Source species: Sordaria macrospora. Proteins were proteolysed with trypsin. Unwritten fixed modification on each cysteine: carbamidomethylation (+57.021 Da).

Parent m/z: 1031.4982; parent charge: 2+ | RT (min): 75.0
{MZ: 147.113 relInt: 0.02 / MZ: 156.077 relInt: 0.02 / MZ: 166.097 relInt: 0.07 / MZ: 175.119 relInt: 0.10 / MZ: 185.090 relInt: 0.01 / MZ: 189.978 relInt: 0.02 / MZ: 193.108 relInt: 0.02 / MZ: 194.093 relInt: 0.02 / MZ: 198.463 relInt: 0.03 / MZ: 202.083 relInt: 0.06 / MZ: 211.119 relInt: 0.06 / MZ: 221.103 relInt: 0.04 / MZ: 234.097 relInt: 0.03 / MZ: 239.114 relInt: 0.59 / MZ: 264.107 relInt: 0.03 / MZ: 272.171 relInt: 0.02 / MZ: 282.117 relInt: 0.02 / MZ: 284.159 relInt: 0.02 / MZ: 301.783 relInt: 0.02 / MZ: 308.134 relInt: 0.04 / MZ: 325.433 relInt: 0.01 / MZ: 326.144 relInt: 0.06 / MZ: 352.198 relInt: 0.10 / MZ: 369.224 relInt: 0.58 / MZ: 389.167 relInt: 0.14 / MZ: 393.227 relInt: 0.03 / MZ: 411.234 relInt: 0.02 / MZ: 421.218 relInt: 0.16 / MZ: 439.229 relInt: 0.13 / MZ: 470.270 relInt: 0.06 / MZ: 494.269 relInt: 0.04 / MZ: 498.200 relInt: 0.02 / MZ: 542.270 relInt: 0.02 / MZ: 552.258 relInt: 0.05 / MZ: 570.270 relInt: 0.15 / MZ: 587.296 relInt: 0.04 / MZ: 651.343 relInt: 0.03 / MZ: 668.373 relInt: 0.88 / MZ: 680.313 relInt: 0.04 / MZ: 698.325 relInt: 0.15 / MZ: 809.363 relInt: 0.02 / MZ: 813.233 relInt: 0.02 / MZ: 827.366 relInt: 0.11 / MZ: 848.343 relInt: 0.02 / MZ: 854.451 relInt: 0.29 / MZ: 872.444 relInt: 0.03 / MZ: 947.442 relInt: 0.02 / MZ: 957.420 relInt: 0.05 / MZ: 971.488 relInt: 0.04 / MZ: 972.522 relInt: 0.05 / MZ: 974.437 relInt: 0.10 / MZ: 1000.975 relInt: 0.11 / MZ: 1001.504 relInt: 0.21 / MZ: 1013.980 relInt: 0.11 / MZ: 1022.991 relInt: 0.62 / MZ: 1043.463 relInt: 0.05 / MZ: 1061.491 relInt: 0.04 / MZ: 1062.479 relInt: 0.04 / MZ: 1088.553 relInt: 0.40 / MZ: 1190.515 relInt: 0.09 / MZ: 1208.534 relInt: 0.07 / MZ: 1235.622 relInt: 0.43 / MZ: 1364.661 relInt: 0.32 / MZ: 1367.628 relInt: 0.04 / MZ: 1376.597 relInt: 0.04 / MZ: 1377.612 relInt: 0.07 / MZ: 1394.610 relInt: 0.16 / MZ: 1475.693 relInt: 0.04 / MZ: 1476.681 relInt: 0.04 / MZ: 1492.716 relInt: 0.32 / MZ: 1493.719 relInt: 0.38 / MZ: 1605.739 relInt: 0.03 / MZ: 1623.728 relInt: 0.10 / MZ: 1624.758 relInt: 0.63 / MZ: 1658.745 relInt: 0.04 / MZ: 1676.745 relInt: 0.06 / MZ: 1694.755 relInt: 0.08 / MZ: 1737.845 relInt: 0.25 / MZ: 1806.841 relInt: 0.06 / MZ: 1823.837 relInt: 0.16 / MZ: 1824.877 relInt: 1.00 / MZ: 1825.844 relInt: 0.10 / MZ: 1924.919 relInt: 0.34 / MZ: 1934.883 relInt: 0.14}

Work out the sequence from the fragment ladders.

Precursor neutral mass is 2060.982 Da (m/z 1031.4982, charge state 2+).

The y ions, taken from the C-terminus, build up from water plus a proton (19.018):
y1 175.119: +156.101 = R
y2 272.171: +97.052 = P
y3 369.224: +97.053 = P
y4 470.270: +101.046 = T
y6 668.373: +198.103 = a gap that fits P + T (order open)
y7 854.451: +186.078 = W
y8 1001.504: +147.053 = F
y9 1088.553: +87.049 = S
y10 1235.622: +147.069 = F
y11 1364.661: +129.039 = E
y12 1492.716: +128.055 = Q
y? 1924.919: +432.203 = a gap, left open
What is left from the last y ion to MH+: 137.07 = H

Stepping through the b ions from the N-terminus, beginning from a proton (1.007):
b2 239.114: +238.107 = a gap that fits H + T (order open)
b3 326.144: +87.030 = S
b4 439.229: +113.085 = L/I
b5 570.270: +131.041 = M
b6 698.325: +128.055 = Q
b7 827.366: +129.041 = E
b8 974.437: +147.071 = F
b10 1208.534: +234.097 = a gap that fits A + Y, or F + S, or H + P (order open)
b11 1394.610: +186.076 = W

Joining the ladders at b 239.114 and y 1924.919: 101.04 = T

That gives HTSLMQEFSFW<gap 198.103>TPPR; these steps do not settle the rest. Mass does not tell L from I, so L stands for either.

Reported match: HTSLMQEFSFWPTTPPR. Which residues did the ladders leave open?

- PT: calculated 198.100, observed 198.103
Peptide mass: 2060.978 Da (calculated).

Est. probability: 99%
Fragment matches: 175.119 [y1], 272.171 [y2], 369.224 [y3], 470.270 [y4], 668.373 [y6], 854.451 [y7], 1001.504 [y8], 1088.553 [y9], 1235.622 [y10], 1364.661 [y11], 1492.716 [y12], 1924.919 [y16], 239.114 [b2], 326.144 [b3], 439.229 [b4], 570.270 [b5], 698.325 [b6], 827.366 [b7], 974.437 [b8], 1208.534 [b10], 1394.610 [b11], 352.198 [y3-NH3], 651.343 [y6-NH3], 1475.693 [y12-NH3], 1605.739 [y13-H2O], 1806.841 [y15-NH3], 221.103 [b2-H2O], 308.134 [b3-H2O], 421.218 [b4-H2O], 552.258 [b5-H2O], 680.313 [b6-H2O], 809.363 [b7-H2O], 957.420 [b8-NH3], 1043.463 [b9-H2O], 1190.515 [b10-H2O], 1376.597 [b11-H2O], 1377.612 [b11-NH3], 1676.745 [b14-NH3], 211.119 [a2], 411.234 [a4], 1022.991 [parent-NH3++], 1493.719 [y12 isotope]